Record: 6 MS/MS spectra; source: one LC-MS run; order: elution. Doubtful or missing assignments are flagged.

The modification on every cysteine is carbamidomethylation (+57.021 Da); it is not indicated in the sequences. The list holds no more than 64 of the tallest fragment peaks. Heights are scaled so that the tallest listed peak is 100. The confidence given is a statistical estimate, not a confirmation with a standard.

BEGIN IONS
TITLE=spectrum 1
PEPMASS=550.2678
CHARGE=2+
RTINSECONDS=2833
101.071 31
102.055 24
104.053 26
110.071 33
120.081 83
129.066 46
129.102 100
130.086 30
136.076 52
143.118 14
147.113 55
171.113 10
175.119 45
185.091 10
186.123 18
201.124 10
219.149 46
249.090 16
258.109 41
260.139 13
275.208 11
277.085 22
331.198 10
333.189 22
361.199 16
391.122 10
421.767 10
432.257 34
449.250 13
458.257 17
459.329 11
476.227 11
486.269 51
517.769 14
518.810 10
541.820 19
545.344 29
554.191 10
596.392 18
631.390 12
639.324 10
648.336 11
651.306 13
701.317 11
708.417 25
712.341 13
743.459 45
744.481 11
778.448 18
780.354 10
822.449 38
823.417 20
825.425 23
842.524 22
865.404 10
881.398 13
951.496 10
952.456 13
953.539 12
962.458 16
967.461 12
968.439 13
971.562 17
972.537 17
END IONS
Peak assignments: imm. E = 102.055, imm. M = 104.053, imm. Y = 136.076, y1 = 175.119, a2 = 249.090, b2 = 277.085, y3 = 333.189, b3 = 391.122, y4 = 432.257, parent-CH4SO(2+) = 517.769, y5 = 545.344, b4 = 554.191, y6 = 708.417, y7 = 822.449, y8 = 951.496
Peptide call: M[Oxidation]ENYIVSAR at M+1, probability 0.99
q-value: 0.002

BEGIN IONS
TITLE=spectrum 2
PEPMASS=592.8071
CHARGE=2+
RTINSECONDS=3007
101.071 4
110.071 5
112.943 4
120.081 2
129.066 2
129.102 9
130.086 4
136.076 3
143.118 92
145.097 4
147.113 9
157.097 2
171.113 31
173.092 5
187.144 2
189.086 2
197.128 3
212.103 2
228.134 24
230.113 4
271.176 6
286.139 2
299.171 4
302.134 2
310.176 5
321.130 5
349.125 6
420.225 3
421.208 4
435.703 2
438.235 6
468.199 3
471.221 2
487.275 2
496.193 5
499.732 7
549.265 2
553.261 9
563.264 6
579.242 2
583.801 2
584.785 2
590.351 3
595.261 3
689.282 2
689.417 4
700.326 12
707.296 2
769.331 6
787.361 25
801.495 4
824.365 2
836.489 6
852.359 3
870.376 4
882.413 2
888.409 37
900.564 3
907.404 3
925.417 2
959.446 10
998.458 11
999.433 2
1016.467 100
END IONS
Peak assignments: imm. Q = 101.071, imm. H = 110.071, imm. F = 120.081, y1-H2O = 129.102, y1-NH3 = 130.086, y1 = 147.113, a4 = 321.130, b4 = 349.125, a5 = 468.199, y8(2+) = 487.275, b5 = 496.193, parent-H2O(2+) = 583.801, y5 = 590.351, b6 = 595.261, y6 = 689.417, b8 = 824.365, y7 = 836.489, b9-H2O = 907.404, b9 = 925.417
Peptide call: GN[Ammonia-loss]GHFVTQTLK, probability 0.40

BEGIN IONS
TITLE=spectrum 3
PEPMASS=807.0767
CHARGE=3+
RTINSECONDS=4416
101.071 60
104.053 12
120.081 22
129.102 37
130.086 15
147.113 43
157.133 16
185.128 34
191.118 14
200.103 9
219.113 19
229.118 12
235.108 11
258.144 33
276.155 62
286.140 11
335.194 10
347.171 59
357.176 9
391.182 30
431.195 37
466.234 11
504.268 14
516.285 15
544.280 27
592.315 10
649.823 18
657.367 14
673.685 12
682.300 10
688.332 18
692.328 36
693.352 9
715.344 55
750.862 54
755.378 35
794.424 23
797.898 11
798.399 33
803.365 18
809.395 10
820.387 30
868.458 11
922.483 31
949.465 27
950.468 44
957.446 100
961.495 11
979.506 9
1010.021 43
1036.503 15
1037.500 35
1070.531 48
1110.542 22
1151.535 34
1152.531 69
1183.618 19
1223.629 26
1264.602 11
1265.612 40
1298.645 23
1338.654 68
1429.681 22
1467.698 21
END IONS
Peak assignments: imm. M = 104.053, y1-H2O = 129.102, y1-NH3 = 130.086, y1 = 147.113, b2 = 229.118, a3 = 258.144, b3 = 286.140, y14(2+) = 755.378, y16(2+) = 868.458, y18(2+) = 961.495, y19(2+) = 1010.021, b12 = 1264.602, b12+i = 1265.612
Peptide call: LDGNPGELIPEEMRHAGEGAVVK at M+1, probability 0.90
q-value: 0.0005; From protein: Fumarate hydratase class I (DWX27_11400, A0AAQ0LSI1)

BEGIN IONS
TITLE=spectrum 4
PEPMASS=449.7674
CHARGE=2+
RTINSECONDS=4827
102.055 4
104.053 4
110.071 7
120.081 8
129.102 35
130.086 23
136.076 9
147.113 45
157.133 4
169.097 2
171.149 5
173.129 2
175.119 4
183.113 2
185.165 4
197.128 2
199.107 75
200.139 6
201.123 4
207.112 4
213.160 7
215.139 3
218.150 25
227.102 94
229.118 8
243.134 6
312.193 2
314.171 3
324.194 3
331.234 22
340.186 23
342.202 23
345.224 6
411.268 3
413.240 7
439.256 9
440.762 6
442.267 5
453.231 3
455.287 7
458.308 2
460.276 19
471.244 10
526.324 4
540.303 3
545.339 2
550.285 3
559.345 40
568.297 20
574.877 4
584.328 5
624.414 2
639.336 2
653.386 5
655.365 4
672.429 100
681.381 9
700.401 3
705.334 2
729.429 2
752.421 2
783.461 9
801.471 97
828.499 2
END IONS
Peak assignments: imm. E = 102.055, y1-H2O = 129.102, y1-NH3 = 130.086, y1 = 147.113, int(IV-CO) = 185.165, a2 = 199.107, y2-H2O = 200.139, y2-NH3 = 201.123, int(IV) = 213.160, int(EI-CO) = 215.139, y2 = 218.150, b2 = 227.102, int(VE) = 229.118, int(EI) = 243.134, a3 = 312.193, int(ELA) = 314.171, int(EIV-H2O) = 324.194, y3 = 331.234, b3 = 340.186, int(EIV) = 342.202, int(VELA) = 413.240, b4 = 439.256, parent-H2O(2+) = 440.762, y4-H2O = 442.267, int(IVEL) = 455.287, y4 = 460.276, int(EIVE) = 471.244, a5 = 540.303, b5-H2O = 550.285, y5 = 559.345, b5 = 568.297, a6 = 653.386, y6 = 672.429, b6 = 681.381, b7 = 752.421, y7-H2O = 783.461, y7 = 801.471
Peptide call: PEIVELAK, probability 0.99
Mass error: +3.5 ppm; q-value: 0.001; Cleavage: one end was not made by the enzyme

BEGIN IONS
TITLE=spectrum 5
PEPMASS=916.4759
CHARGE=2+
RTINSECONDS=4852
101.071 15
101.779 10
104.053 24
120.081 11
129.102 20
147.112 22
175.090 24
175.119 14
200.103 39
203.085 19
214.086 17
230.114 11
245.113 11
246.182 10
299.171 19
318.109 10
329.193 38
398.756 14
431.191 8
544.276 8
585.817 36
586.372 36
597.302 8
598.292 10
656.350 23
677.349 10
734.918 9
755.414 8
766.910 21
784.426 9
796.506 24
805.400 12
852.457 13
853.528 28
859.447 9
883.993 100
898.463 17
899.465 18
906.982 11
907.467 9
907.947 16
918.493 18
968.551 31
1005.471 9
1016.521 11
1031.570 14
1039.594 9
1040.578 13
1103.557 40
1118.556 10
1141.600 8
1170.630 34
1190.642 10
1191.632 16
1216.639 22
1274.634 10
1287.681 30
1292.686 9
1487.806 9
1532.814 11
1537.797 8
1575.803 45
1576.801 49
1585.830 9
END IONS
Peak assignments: imm. Q = 101.071, imm. F = 120.081, y1 = 175.119, y3 = 329.193, b4 = 431.191, b5 = 544.276, b6-H2O = 597.302, b6-NH3 = 598.292, y7 = 656.350, y8 = 755.414, parent-H2O(2+) = 906.982, parent-NH3(2+) = 907.467, y10 = 1016.521, y11 = 1103.557, y12 = 1216.639, y13 = 1287.681, y15 = 1487.806
Peptide call: NTQSLAISNFVGGNVPGR at M+1, probability 0.99
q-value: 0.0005

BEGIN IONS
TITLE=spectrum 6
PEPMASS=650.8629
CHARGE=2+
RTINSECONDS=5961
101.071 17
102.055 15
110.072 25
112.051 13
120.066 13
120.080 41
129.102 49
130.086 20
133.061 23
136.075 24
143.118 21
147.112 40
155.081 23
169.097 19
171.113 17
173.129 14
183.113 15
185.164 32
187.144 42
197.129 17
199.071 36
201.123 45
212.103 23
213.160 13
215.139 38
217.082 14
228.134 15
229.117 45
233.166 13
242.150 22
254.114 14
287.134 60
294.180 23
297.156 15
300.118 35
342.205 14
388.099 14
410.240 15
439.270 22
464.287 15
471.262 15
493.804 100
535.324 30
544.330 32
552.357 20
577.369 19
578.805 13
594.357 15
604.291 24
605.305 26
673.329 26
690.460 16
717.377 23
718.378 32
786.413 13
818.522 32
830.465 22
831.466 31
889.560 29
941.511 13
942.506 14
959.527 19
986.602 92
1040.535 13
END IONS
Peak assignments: imm. Q = 101.071, y1-H2O = 129.102, y1-NH3 = 130.086, y1 = 147.112, a2 = 201.123, b2 = 229.117, b3 = 342.205, y6 = 604.291, y7 = 717.377, y7+i = 718.378, y8 = 830.465, y8+i = 831.466
Peptide call: DLIQIIGADVDK at M+1, probability 0.85
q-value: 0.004

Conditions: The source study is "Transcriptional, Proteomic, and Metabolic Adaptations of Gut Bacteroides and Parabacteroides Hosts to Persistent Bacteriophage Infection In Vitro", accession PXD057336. Enzymatic digestion was performed using trypsin. How were the spectra acquired? On Orbitrap Exploris 480, using HCD.